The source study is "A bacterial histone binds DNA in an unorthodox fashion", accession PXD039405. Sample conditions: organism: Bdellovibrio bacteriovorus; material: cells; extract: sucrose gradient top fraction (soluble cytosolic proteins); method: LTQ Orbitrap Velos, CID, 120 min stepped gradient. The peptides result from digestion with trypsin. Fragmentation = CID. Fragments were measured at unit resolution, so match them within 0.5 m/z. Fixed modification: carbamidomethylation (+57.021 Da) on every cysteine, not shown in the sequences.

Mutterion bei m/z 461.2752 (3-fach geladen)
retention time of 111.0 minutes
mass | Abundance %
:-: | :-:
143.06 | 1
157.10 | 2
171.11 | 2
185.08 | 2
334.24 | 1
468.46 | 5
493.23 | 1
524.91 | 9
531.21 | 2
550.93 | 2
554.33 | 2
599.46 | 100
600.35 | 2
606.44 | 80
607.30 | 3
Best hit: ALPDIEVIDLRK (90%)
Mods: none; Molecular formula: C62H108N16O19; Calculated mass: 1380.7977 Da; Mass error: +4.4 ppm; Bond coverage: 2 of 11; Source protein: Replication restart protein PriA (priA, A0A1Z3N3Z9); Location: 314-325
Fragment matches: a2 = 157.10, b2 = 185.08, y9++ = 550.93, y10++ = 599.46